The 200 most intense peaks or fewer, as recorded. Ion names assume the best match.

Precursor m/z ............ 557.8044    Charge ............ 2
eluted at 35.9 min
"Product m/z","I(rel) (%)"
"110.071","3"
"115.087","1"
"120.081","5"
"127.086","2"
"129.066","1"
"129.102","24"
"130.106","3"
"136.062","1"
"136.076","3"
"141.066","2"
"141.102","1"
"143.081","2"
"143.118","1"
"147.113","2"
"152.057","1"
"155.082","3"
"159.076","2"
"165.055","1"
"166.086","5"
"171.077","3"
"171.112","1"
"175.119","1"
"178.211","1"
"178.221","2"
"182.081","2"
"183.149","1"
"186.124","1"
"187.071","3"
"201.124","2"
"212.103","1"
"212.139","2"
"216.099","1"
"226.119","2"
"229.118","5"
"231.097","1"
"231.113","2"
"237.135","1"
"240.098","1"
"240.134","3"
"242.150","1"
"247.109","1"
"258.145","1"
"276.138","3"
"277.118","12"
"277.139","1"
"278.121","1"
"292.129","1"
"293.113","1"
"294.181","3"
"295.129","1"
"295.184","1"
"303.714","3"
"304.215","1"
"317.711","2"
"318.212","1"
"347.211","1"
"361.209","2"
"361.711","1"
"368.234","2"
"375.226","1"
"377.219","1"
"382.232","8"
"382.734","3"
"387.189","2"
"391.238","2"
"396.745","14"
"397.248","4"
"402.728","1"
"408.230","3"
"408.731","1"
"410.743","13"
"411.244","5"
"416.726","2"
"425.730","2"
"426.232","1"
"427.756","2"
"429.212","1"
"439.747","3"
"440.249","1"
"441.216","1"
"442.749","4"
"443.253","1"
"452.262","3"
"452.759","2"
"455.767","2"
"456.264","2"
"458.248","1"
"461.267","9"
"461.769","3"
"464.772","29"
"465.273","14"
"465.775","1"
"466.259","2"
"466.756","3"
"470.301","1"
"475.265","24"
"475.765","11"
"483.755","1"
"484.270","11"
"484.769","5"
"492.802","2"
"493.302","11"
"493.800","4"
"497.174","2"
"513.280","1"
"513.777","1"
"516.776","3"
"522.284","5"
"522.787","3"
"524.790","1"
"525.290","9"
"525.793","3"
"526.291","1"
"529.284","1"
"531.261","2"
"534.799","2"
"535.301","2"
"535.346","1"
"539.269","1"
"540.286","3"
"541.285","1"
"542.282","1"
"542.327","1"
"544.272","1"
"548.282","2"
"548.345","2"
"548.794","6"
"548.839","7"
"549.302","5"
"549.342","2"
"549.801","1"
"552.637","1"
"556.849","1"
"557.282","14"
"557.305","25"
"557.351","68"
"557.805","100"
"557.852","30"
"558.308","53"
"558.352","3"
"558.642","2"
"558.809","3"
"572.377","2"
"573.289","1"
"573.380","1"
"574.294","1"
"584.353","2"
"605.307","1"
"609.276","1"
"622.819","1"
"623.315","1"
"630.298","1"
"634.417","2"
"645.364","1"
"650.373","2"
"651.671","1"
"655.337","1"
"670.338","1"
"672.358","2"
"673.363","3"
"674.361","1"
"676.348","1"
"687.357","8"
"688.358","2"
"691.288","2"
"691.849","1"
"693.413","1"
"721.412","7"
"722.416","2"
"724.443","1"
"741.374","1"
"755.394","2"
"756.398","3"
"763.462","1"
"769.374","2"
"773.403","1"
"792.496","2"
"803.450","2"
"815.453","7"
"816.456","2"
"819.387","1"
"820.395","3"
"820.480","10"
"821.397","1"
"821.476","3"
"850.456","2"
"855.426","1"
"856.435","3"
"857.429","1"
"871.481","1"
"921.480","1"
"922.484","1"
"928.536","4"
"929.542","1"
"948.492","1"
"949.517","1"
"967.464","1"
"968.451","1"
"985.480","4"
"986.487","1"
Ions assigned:
* 110.071 = imm(H)
* 120.081 = imm(F)
* 159.076 = a2
* 166.086 = y1
* 187.071 = b2
* 201.124 = int. DL-CO
* 229.118 = int. DL
* 237.135 = int. HV
* 277.118 = y2-H2O
* 278.121 = y2-H2O M+1
* 295.129 = y2
* 361.209 = b6^2
* 361.711 = b6^2 M+1
* 408.230 = y6^2
* 408.731 = y6^2 M+1
* 410.743 = b7^2
* 411.244 = b7^2 M+1
* 455.767 = y7-H2O^2
* 464.772 = y7^2
* 465.273 = y7^2 M+1
* 465.775 = y7^2 M+2
* 466.259 = b8-H2O^2
* 466.756 = b8-NH3^2
* 475.265 = b8^2
* 475.765 = b8^2 M+1
* 513.280 = y8-H2O^2
* 513.777 = y8-NH3^2
* 522.284 = y8^2
* 522.787 = y8^2 M+1
* 531.261 = y4
* 535.346 = int. LKRH
* 548.794 = p-H2O^2
* 557.805 = p^2
* 558.308 = p^2 M+1
* 558.809 = p^2 M+2
* 584.353 = b5
* 687.357 = y5
* 688.358 = y5 M+1
* 693.413 = a6
* 721.412 = b6
* 722.416 = b6 M+1
* 803.450 = b7-NH3
* 815.453 = y6
* 816.456 = y6 M+1
* 820.480 = b7
* 821.476 = b7 M+1
* 928.536 = y7
* 929.542 = y7 M+1
* 949.517 = b8
Rank 1: ADLKRHVEF (near certain, 99%)
Modifications: none
Theoretical neutral mass: 1113.5931 Da
Backbone bonds with an ion: 8 of 8
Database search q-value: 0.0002
Protein: Nuclear receptor-binding factor 2 (NRBF2, Q96F24)
Position in protein: 176-184
Organism: Homo sapiens
Likely also present: KESEVVM[Oxidation]KF, charge 2, m/z 556.79; its peaks: b2 258.145, y2 294.181, y3 441.216, y4 540.286, b5 573.289, b6 672.358, b7 819.387, y7 855.426

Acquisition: Source species: Homo sapiens. Experimental condition: extract: HLA-I bound peptides (immunoprecipitation). The analysis was done without digesting the sample with a protease. MS2 spectra: HCD, acquired on Orbitrap Fusion Lumos.